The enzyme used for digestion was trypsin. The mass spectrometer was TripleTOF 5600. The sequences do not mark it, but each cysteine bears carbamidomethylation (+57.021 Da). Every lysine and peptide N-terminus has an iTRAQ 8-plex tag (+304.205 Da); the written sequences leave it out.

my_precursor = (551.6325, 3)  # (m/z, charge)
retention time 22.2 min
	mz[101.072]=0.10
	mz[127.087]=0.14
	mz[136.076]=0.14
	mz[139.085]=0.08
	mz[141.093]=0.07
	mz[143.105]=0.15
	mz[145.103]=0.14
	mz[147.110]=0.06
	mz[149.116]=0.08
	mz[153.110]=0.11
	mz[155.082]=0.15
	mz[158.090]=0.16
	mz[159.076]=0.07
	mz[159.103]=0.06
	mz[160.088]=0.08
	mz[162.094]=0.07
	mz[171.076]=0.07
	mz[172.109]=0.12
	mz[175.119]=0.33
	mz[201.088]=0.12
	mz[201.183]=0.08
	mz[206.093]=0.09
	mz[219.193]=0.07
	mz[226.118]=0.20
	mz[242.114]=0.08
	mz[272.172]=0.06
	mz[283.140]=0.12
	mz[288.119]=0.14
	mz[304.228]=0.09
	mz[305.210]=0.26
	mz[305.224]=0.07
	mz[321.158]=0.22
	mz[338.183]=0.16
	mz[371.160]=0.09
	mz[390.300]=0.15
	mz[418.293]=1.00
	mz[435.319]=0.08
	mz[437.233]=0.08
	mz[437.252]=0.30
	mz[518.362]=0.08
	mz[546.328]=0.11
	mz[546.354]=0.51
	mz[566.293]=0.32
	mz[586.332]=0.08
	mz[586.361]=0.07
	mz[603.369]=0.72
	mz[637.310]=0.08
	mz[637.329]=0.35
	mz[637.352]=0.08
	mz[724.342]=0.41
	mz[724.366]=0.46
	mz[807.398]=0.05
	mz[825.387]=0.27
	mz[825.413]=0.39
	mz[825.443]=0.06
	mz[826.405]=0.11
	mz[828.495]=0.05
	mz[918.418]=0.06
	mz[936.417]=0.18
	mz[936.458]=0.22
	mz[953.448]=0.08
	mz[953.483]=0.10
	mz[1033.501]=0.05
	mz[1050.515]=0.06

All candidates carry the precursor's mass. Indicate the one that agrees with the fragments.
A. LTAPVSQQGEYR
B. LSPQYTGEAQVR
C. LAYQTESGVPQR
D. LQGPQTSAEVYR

D fits best. Count of matched b and y ions: 3 for A, 2 for B, 3 for C and 13 for D.

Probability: 99%
Interpreted peaks: immonium Q at 101.072, GP-CO internal at 127.087, immonium Y at 136.076, GP internal at 155.082, y1-NH3 at 158.090, SA internal at 159.076, y1 at 175.119, AE internal at 201.088, PQ internal at 226.118, QGP internal at 283.140, SAE internal at 288.119, whole tag at 305.210, y2-NH3 at 321.158, y2 at 338.183, a1 at 390.300, b1 at 418.293, y3 at 437.252, a2 at 518.362, b2 at 546.354, y4 at 566.293, b3-NH3 at 586.361, b3 at 603.369, y5 at 637.329, y6 at 724.366, y7-H2O at 807.398, y7 at 825.413, b5 at 828.495, y8-NH3 at 936.458, y8 at 953.483, y9-NH3 at 1033.501, y9 at 1050.515